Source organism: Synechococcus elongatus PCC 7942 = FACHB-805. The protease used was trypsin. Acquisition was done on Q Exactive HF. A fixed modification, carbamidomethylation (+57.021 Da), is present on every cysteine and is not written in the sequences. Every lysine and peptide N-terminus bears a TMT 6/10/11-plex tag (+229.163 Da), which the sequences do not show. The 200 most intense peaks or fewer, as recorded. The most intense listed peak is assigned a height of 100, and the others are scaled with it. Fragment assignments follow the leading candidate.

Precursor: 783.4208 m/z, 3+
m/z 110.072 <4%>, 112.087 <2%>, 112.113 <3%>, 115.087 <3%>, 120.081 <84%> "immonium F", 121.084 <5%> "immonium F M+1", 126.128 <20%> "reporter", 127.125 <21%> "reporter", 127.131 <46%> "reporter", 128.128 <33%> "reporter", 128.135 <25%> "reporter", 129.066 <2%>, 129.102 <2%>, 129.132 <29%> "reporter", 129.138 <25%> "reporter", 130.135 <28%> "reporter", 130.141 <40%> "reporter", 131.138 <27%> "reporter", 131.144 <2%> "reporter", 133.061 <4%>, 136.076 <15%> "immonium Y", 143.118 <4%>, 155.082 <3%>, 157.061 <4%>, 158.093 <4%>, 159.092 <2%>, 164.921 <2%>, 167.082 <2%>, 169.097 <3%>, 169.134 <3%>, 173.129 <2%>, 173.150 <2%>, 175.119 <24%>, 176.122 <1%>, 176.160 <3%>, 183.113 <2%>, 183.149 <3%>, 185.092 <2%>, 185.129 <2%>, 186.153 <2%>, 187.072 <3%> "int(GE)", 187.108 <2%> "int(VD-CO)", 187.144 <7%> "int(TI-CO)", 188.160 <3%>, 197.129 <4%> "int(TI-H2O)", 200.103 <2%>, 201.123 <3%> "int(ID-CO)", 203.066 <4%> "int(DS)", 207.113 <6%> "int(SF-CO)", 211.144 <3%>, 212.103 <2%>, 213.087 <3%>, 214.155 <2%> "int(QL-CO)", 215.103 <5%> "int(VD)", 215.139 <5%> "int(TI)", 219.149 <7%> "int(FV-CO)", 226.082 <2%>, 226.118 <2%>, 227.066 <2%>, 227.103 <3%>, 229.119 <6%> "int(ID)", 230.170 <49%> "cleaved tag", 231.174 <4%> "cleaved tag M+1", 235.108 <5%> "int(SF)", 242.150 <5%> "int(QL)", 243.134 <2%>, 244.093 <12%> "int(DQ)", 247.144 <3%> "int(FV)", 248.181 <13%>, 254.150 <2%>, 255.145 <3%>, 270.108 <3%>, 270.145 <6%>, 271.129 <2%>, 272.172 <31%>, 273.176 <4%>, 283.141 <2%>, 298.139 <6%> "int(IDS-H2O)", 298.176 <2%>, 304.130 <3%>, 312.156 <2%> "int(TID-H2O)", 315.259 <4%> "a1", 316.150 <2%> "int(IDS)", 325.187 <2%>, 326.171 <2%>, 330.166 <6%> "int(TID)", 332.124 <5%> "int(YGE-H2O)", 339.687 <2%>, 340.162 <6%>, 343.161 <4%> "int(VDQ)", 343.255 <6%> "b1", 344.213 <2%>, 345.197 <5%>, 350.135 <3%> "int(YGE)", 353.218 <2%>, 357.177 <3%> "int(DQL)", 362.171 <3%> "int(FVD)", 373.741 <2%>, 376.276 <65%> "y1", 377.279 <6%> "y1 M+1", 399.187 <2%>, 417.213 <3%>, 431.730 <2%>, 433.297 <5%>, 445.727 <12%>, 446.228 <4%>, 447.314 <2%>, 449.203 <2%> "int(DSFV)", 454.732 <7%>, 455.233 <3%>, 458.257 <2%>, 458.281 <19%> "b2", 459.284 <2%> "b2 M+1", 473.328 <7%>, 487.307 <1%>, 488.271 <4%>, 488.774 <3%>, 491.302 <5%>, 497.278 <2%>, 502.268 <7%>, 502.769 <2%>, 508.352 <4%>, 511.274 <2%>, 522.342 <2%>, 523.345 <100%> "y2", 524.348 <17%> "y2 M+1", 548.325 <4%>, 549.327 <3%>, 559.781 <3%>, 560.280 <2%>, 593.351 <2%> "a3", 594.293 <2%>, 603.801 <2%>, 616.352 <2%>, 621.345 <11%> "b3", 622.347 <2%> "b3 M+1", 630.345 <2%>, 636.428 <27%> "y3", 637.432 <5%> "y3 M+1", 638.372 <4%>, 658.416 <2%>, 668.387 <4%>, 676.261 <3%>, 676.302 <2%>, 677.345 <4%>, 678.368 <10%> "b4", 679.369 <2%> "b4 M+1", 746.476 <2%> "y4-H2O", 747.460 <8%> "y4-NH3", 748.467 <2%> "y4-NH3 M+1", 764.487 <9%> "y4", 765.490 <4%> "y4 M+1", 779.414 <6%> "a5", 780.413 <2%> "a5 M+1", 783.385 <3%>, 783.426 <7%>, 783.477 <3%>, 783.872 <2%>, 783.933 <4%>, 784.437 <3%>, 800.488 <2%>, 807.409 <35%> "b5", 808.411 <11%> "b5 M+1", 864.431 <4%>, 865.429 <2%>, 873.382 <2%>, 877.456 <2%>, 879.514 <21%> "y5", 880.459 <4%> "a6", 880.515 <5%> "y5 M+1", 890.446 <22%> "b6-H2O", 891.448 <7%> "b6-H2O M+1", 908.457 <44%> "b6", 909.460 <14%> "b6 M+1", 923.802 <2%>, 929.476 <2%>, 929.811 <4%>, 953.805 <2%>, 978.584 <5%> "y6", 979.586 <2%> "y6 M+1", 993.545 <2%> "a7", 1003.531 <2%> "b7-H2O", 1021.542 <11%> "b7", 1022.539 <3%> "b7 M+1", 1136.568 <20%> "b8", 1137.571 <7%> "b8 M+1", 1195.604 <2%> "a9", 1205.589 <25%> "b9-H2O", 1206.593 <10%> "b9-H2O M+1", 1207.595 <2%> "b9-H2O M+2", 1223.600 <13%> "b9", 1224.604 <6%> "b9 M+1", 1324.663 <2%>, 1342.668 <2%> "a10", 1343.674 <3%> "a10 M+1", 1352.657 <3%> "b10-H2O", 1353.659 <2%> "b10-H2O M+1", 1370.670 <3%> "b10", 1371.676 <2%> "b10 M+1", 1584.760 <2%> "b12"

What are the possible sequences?
1. LDYGETIDSFVDQLFK | near certain, 99%

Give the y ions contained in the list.
y1, y2, y3, y4, y5 and y6.

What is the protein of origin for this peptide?
TPM domain-containing protein (Synpcc7942_1329, Q31NL0), residues 61 to 76; number of other genes with the same peptide: 1.